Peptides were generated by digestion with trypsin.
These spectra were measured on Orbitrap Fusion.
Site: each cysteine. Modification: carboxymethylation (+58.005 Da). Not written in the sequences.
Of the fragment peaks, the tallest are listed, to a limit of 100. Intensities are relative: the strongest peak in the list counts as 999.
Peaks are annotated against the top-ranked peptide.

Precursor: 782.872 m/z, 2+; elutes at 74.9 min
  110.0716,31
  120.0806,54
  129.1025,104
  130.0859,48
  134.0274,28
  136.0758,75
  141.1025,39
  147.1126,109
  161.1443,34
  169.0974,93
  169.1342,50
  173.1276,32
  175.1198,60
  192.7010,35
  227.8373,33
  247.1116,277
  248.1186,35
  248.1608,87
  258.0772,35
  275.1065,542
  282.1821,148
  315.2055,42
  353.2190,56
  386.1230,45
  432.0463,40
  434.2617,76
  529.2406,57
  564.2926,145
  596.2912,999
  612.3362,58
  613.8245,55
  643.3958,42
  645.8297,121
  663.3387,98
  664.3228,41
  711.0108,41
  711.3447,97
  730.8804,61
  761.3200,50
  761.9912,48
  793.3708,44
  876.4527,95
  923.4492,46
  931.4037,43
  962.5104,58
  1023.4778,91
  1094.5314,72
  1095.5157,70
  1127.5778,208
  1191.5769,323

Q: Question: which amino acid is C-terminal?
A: K = lysine.

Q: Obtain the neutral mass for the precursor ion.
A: With 1.00728 as the proton mass, (m/z − 1.00728) × 2 = 1563.729 Da.

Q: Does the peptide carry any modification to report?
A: Yes. To be listed: oxidation on M6.

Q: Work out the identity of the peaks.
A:
y1 +K 147.11
y2 +T 248.16
y4 +SV 434.26
y6 +ND 663.34
y8 +NV 876.45
y9 +M(ox) 1023.48
y10 +A 1094.53
y11 +P 1191.58
y11 2+ 596.29
y12 2+ +V 645.83
b2 +LC 275.11
y1-H2O 129.10
y1-NH3 130.09
y11-CH4SO 1127.58
y11-CH4SO 2+ 564.29
y12-CH4SO 2+ 613.82
a2 247.11
int. PA-CO 141.10
int. PA 169.10

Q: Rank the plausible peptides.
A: LCVPAM(ox)NVNDSVTK
Certainty: 99%